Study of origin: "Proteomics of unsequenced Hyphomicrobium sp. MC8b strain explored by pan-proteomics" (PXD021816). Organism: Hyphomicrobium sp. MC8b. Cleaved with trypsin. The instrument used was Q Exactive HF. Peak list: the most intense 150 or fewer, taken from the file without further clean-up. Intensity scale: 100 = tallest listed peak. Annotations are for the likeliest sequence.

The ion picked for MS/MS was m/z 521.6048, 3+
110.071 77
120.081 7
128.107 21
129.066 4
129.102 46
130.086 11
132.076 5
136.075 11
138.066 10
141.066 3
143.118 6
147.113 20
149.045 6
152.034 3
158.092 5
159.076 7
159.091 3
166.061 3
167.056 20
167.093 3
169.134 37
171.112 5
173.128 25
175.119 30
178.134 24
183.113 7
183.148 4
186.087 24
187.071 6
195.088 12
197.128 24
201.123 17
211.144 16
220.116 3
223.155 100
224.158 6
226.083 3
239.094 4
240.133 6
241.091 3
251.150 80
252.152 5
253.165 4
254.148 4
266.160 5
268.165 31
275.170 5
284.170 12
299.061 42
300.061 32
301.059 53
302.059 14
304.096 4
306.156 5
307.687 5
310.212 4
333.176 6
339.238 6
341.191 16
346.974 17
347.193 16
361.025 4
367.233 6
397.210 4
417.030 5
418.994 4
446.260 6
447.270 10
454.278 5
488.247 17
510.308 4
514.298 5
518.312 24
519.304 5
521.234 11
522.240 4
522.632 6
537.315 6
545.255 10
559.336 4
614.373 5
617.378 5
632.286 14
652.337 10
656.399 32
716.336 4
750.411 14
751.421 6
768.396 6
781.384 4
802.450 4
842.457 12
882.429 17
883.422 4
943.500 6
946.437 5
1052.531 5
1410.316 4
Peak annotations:
imm(H) 110.071
y1-H2O 129.102
y1-NH3 130.086
y1 147.113
a2 223.155
a2+i 224.158
b2 251.150
b2+i 252.152
y2-H2O 266.160
PVA internal 268.165
y2 284.170
IPV internal 310.212
y3 341.191
PVAV internal 367.233
b4 447.270
y4 454.278
b5 518.312
y5-CH4SO 537.315
b6 617.378
y6-CH4SO 652.337
y6 716.336
y7-CH4SO 781.384
y8-CH4SO 882.429
y8 946.437
y10-CH4SO 1052.531
Top candidate: HIPVAVTEDM[+15.9949]IGHK (very high, 99%)
PTMs: oxidation on M10; Matched intensity: 40%; Bonds covered: 9 of 13; Observed mass: 1561.793 Da; Residues the ladder does not order: H1-I2, P3-V4, T7-E8, D9-M10